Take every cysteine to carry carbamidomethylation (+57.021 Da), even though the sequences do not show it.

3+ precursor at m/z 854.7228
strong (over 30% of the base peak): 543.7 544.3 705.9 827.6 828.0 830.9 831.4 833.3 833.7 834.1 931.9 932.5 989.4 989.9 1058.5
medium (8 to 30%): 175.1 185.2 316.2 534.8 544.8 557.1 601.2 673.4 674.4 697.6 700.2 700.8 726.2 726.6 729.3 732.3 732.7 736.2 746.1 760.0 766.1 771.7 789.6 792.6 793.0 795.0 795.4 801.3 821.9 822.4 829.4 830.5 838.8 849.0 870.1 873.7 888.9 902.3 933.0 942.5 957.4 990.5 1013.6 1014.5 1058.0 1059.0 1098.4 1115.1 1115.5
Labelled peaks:
| m/z | ion |
|---|---|
| 175.1 | y1 +R |
| 801.3 | y7 |
| 957.4 | y8 +R |
| 700.8 | y12 2+ |
| 831.4 | y14 2+ +FI |
| 888.9 | y15 2+ +D |
| 931.9 | y16 2+ +S |
| 989.9 | y17 2+ +D |
| 1058.5 | y18 2+ +H |
| 705.9 | y18 3+ |
| 1115.5 | y19 2+ +N |
| 793.0 | y20 3+ +M(+15.99) |
| 700.2 | b6 |
| 902.3 | b8 +SD |
| 316.2 | b3-H2O |
| 543.7 | y9 2+ or y5 |
| 849.0 | precursor-H2O 3+ |
Assignment: DAM(+15.99)NHDSDFIAQDEREEAILAR (confidence 0.99)
Molecular formula: C105H164N32O41S | Protein match: Polysaccharide pyruvyl transferase domain-containing protein (Tery_3237, Q10ZH2) | Protein positions: 209-230 | Taxon: Trichodesmium erythraeum | Neutral mass: 2561.147 Da | Order not shown by the fragments: D1-A2, F9-I10, A11-E14, E16-A21

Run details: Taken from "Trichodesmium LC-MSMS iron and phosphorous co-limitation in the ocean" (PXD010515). Origin (species): Trichodesmium erythraeum IMS101. The sample: strain: IMS101. The protease used was trypsin. Measured on Orbitrap Fusion. MS2 resolution: low (0.5 m/z tolerance).